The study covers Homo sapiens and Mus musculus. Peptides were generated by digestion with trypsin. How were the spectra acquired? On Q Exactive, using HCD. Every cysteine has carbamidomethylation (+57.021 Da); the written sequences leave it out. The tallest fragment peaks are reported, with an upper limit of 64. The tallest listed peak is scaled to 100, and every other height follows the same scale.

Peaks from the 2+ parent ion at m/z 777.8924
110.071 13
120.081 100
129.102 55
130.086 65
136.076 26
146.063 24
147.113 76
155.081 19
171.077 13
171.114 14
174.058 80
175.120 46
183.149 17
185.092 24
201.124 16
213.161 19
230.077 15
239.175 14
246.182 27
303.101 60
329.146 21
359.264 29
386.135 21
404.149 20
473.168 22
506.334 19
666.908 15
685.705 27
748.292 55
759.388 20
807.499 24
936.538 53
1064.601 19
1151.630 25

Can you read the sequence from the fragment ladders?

The precursor's neutral mass is 1553.770 Da, given m/z 777.8924 and charge 2+.

y ladder, starting at 19.018 for water plus a proton, read from the C-terminus:
y1 147.113: +128.095 = K
y2 246.182: +99.069 = V
y3 359.264: +113.082 = L/I
y4 506.334: +147.070 = F
y? 807.499: +301.165 = a gap of unknown composition
y? 936.538: +129.039 = E
y? 1064.601: +128.063 = Q
y? 1151.630: +87.029 = S
Delta (MH+ - last y): 403.15 = a gap of unknown composition

b series, read from the N-terminus, beginning at a proton (1.007):
b1 174.058: +173.051 = M with the terminal +42.01
b2 303.101: +129.043 = E
b3 404.149: +101.048 = T

That gives (ac)-METSQE<301.165>FLVK; these steps do not settle the rest. I and L are not distinguished.

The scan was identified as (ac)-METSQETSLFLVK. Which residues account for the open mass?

TSL accounts for the 301.165 gap (calc. 301.164).
The peptide's calculated mass is 1553.765 Da.

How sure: secure, 99%
Annotated peaks: 120.081 [F immonium], 129.102 [y1-18], 130.086 [y1-17], 146.063 [a1], 147.113 [y1], 174.058 [b1], 201.124 [int SL], 213.161 [int LV], 246.182 [y2], 303.101 [b2], 359.264 [y3], 386.135 [b3-18], 404.149 [b3], 473.168 [b4-18], 506.334 [y4], 807.499 [y7], 936.538 [y8], 1064.601 [y9], 1151.630 [y10]